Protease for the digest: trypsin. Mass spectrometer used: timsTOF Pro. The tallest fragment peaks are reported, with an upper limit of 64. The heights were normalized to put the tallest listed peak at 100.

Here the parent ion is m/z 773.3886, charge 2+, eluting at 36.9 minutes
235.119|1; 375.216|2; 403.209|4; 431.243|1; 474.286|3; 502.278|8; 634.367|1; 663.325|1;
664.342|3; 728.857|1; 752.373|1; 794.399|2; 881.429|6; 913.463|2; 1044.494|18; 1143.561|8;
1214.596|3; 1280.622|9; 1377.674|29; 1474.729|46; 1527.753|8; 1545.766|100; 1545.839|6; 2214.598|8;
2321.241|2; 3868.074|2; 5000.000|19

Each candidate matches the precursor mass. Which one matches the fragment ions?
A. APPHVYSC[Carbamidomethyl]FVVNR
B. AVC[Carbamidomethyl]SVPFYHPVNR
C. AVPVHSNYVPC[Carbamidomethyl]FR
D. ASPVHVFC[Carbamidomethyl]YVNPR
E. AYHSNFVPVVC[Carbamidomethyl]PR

The peptide is APPHVYSC[Carbamidomethyl]FVVNR (A). The b and y ion matches total 11 for A, 1 for B, 1 for C, 1 for D and 1 for E.

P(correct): 99%
Explained peaks:
634.367 → y5
794.399 → y6
881.429 → y7
1044.494 → y8
1143.561 → y9
1280.622 → y10
1377.674 → y11
1474.729 → y12
403.209 → b4
502.278 → b5
752.373 → b7
728.857 → y12-H2O²⁺
375.216 → a4
474.286 → a5
1545.766 → parent
235.119 → int PH
431.243 → int PPHV